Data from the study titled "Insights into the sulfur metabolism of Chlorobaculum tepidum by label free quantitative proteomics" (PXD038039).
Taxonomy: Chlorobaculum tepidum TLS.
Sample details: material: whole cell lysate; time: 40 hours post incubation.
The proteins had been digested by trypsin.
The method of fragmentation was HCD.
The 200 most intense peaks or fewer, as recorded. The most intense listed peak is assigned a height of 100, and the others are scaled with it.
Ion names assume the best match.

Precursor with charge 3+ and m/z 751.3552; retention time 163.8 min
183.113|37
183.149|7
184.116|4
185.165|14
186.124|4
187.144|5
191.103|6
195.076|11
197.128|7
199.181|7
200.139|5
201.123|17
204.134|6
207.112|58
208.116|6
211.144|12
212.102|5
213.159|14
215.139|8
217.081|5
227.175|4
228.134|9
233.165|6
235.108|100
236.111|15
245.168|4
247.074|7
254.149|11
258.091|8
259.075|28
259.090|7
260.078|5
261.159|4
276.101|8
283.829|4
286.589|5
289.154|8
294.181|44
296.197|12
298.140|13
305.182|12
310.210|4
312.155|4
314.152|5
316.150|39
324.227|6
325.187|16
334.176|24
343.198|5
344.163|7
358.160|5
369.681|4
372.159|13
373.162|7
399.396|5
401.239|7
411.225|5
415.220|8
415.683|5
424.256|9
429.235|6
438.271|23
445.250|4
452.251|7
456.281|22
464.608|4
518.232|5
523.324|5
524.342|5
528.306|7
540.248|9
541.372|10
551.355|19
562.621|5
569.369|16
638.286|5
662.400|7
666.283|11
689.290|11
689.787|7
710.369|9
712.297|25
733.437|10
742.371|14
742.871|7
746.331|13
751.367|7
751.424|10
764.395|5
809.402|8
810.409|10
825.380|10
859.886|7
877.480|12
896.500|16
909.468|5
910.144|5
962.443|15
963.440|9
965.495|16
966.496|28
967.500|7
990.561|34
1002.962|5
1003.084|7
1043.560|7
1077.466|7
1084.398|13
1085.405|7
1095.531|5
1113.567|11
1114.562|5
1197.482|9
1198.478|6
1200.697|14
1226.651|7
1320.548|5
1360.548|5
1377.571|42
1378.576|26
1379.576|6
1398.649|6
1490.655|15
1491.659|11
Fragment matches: y2 +FK = 294.181, y4 +MD = 540.248, y6 +GD = 712.297, y7 +L = 825.380, y8 +H = 962.443, y9 +D = 1077.466, y11 +NE = 1320.548, y12 +G = 1377.571, y12(2+) = 689.290, y13 +L = 1490.655, y15(2+) +DI = 859.886, b2 +YA = 235.108, b3 +V = 334.176, y12-NH3 = 1360.548, a2 = 207.112, internal LSD-H2O = 298.140, internal LSD = 316.150, internal VLSD = 415.220, internal LSDI = 429.235, a2 13C = 208.116, b2 13C = 236.111, y12(2+) 13C = 689.787, y8 13C = 963.440, y12 13C = 1378.576, y12 13C2 = 1379.576, y13 13C = 1491.659
Putative peptide: YAVLSDILGNEDHLGDMDFK
Estimated probability: 99%
Runners-up: none
Theoretical neutral mass: 2251.0467 Da
Intensity explained: 37%
Bonds covered: 12 of 19
From protein: Polyribonucleotide nucleotidyltransferase (pnp, Q8KBY3)
Protein's organism: Chlorobaculum tepidum
Residues the ladder does not order: Y1-A2, L4-S5, D6-I7, N10-E11, G15-D16, M17-D18, F19-K20